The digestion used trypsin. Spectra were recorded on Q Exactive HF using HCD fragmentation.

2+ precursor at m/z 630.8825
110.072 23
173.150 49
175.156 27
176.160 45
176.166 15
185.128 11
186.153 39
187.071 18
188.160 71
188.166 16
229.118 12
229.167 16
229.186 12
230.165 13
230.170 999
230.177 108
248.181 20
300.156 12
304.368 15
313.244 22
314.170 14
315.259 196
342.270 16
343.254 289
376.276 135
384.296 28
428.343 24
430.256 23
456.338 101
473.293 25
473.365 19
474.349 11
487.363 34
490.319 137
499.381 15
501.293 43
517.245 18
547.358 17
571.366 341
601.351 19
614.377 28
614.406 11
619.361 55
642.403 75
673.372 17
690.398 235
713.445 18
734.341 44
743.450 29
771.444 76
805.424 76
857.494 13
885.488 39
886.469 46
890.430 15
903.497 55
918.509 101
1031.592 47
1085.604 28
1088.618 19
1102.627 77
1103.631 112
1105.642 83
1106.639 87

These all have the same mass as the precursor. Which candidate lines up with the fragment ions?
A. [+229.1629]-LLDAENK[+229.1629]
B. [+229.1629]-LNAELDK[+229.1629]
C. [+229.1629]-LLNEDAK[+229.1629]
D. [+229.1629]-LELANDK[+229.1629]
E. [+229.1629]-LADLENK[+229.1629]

Answer A: [+229.1629]-LLDAENK[+229.1629].

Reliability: high
Explained peaks: y1 +K[+229.1629] (376.28), y2 +N (490.32), y3 +E (619.36), y4 +A (690.40), y5 +D (805.42), y6 +L (918.51), b1 +[+229.1629]-L (343.25), b2 +L (456.34), b3 +D (571.37), b4 +A (642.40), b5 +E (771.44), b6 +N (885.49), y2-NH3 (473.29), y3-H2O (601.35), y4-NH3 (673.37), a1 (315.26), a2 (428.34), a4 (614.41), a5 (743.45), a6 (857.49), internal-DA (187.07), internal-LD (229.12), internal-LDA (300.16), cleaved tag (230.17)